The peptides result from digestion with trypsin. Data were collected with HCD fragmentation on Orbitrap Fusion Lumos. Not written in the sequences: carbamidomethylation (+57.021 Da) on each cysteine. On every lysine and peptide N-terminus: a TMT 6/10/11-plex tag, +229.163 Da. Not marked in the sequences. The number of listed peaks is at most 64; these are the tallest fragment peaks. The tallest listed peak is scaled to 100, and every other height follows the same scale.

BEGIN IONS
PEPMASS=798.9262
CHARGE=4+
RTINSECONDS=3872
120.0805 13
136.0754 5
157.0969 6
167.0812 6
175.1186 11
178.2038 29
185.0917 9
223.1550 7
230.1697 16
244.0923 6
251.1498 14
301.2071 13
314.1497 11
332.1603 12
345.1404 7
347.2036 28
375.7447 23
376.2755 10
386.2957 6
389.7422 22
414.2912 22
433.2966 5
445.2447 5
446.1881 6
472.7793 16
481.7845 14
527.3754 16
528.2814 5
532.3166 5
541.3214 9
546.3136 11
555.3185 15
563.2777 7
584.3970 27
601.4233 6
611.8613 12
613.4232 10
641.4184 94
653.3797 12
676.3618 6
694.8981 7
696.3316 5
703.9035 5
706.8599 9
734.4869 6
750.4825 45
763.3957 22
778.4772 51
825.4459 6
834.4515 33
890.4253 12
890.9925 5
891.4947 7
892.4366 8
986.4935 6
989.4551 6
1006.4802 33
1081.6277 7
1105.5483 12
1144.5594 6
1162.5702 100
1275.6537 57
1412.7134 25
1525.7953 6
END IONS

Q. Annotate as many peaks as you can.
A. imm. F at 120.0805; int GV at 157.0969; int PS-H2O at 167.0812; y1 at 175.1186; int PS at 185.0917; int IH-CO at 223.1550; whole tag at 230.1697; int QD at 244.0923; int IH at 251.1498; b1 at 301.2071; int PSF-H2O at 314.1497; int PSF at 332.1603; int TQD at 345.1404; y3 at 347.2036; a2 at 386.2957; b6++ at 389.7422; b2 at 414.2912; int PSFL at 445.2447; int TTQD at 446.1881; b8-H2O++ at 472.7793; b8++ at 481.7845; b3 at 527.3754; b9-H2O++ at 546.3136; b9++ at 555.3185; y5 at 563.2777; b4 at 584.3970; b10++ at 611.8613; a5 at 613.4232; b5 at 641.4184; b11-H2O++ at 653.3797; y6 at 676.3618; b12-H2O++ at 703.9035; y13++ at 706.8599; a6 at 750.4825; y7 at 763.3957; b6 at 778.4772; b14-H2O++ at 825.4459; b14++ at 834.4515; b15++ at 890.9925; b15++ isotope at 891.4947; y8 at 892.4366; y9-NH3 at 989.4551; y9 at 1006.4802; y10 at 1105.5483; y11-H2O at 1144.5594; y11 at 1162.5702; y12 at 1275.6537; y13 at 1412.7134; y14 at 1525.7953

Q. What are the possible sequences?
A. ALLGGHPSFLTTQDIHLGVNESLTDTAR (prob. 99%)

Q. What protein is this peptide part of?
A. Ornithine transcarbamylase, mitochondrial (Otc, P11725), residues 102 to 129.

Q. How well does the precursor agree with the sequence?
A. The error is -0.7 ppm relative to the theoretical m/z of 798.9267.

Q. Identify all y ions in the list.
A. y1, y3, y5, y6, y7, y8, y9, y10, y11, y12, y13 and y14.

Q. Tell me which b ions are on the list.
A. b1, b2, b3, b4, b5, b6, b8, b9, b10, b14 and b15.